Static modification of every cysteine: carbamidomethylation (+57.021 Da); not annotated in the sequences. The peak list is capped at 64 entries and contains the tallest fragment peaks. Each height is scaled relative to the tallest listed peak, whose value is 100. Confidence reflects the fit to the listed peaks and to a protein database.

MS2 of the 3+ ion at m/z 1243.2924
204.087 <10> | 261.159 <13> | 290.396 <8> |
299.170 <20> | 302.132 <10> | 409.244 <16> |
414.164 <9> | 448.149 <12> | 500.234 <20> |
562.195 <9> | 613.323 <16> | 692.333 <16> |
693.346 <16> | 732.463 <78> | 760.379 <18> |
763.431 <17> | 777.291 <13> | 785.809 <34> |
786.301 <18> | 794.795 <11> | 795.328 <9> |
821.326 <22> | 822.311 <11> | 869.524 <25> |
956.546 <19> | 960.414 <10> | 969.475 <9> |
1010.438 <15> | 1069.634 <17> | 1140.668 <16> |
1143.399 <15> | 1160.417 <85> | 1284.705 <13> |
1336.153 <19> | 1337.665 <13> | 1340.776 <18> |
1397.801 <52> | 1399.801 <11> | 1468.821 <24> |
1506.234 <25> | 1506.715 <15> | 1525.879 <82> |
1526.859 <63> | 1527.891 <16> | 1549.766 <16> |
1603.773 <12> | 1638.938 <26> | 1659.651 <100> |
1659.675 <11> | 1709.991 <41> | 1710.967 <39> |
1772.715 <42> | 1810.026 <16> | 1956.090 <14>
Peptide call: M(ox)DGGAGGPGSGDNAPTTEALFVALGAGVTALSHPLLYVK
Certainty: strong, 90%
Mods: oxidation on M1 | Theoretical neutral mass: 3726.8563 Da | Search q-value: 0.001 | Protein's organism: Cricetulus griseus | Observed mass: 3726.855 Da
What each peak is: 261.16 LF internal; 299.17 LGAG internal; 302.13 TEA internal; 409.24 y3; 448.15 b5; 500.23 PTTEA internal; 562.20 b7; 732.46 y6; 763.43 y15++; 869.52 y7; 956.55 y8; 1069.63 y9; 1140.67 y10; 1143.40 b14-NH3; 1160.42 b14; 1284.71 y25++; 1340.78 y12; 1397.80 y13; 1468.82 y14; 1525.88 y15; 1603.77 b35++; 1638.94 y16; 1659.65 b19; 1709.99 y17; 1772.72 b20; 1956.09 y19

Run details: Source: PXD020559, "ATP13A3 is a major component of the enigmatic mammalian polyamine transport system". organism=Cricetulus griseus. Recorded for this sample: strain: CHO cells; material: cells; extract: membrane fraction. Protein digestion was performed with trypsin. Instrument used: Q Exactive HF. These are deconvoluted peaks, so an ion of higher charge, the precursor included, can appear at its 1+ m/z.